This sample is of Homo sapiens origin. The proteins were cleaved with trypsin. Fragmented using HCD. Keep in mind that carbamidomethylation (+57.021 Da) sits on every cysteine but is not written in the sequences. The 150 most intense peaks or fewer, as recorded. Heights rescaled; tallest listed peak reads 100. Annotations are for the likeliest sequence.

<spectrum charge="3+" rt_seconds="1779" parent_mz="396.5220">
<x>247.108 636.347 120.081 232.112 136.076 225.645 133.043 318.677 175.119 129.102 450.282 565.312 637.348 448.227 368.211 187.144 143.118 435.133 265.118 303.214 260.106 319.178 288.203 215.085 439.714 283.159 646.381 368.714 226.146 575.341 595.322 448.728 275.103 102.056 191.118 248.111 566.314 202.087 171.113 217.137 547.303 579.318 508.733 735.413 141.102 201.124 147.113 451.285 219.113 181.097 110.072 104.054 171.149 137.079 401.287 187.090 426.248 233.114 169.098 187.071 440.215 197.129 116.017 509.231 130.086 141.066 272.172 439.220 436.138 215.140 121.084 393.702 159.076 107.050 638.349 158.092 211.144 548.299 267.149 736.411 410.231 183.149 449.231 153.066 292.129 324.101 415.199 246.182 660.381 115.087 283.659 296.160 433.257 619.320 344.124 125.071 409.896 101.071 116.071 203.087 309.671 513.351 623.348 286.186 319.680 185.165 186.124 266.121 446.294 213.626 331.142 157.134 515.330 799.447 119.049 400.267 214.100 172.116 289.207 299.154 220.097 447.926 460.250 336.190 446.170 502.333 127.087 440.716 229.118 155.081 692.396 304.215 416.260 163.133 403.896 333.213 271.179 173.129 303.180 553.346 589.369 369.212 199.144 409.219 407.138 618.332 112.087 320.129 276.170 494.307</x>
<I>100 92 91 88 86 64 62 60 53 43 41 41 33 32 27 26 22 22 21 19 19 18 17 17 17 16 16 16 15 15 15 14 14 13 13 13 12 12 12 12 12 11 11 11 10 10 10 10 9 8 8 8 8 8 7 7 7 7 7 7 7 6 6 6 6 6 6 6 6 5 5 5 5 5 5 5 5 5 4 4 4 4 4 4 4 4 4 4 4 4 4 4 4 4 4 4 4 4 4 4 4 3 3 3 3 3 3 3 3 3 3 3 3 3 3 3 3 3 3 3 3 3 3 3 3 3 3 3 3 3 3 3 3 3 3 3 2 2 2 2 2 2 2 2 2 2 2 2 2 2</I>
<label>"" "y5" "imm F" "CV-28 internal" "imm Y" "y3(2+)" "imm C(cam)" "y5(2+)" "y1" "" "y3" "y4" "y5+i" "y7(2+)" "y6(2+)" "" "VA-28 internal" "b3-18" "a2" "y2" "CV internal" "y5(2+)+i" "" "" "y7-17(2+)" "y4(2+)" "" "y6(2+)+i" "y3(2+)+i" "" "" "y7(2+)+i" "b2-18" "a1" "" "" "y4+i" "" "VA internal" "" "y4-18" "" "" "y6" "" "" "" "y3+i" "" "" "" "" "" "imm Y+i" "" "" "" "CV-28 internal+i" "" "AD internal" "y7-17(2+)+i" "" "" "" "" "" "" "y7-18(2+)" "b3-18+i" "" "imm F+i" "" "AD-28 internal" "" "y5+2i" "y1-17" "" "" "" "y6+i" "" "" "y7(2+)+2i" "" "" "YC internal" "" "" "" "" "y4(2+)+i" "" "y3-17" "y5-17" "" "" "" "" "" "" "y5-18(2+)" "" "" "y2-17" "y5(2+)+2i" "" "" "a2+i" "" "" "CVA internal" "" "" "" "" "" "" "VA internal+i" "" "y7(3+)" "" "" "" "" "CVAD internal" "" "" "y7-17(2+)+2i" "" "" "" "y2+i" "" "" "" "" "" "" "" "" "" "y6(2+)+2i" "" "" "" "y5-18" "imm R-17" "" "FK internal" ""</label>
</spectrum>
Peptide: EYCVADFKR
Probability correct: 99%
PTMs: only the fixed ones
Chemical formula: C52H78N14O16S
Calculated monoisotopic mass: 1186.5441 Da
Explained intensity: 65%
Backbone bonds with an ion: 7 of 8
Source protein: Threonylcarbamoyladenosine tRNA methylthiotransferase (CDKAL1, Q5VV42)
Protein's organism: Homo sapiens
Precursor neutral mass: 1186.544 Da
Residues whose order the peaks leave open: E1-Y2